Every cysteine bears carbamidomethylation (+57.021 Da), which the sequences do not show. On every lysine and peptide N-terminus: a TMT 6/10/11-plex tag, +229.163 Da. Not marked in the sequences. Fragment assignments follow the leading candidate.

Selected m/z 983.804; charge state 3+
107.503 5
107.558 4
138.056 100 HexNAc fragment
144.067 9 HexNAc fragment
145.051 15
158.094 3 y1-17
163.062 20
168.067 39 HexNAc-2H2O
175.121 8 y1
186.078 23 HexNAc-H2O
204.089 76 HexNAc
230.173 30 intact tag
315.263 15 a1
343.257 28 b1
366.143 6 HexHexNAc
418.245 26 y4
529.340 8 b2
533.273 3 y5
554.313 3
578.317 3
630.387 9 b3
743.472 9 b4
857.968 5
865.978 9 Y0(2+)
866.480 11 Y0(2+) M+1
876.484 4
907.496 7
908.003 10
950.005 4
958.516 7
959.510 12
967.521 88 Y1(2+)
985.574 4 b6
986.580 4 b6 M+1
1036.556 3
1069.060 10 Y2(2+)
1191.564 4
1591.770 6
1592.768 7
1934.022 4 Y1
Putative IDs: {"IWTLNQVNDTAAR, glycosylated (about 1216 Da of glycan, composition uncertain), taking the precursor as the M+2 isotope peak": "very likely"}

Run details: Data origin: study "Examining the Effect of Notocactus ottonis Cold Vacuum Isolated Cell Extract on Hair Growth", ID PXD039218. Skin proteins extracted, FASP trypsin digestion, TMT 10-plex labelling, basic pH reversed-phase stage-tip fractionation into 12 fractions, LC-MS/MS on Q Exactive. Sample conditions: organism: Mus musculus; material: skin; treatment: vehicle (propylene glycol, ethanol, water); time: 1 week; fraction: 4. Digestion was done with trypsin. The peptide ions were fragmented by HCD; the mass spectrometer was Q Exactive.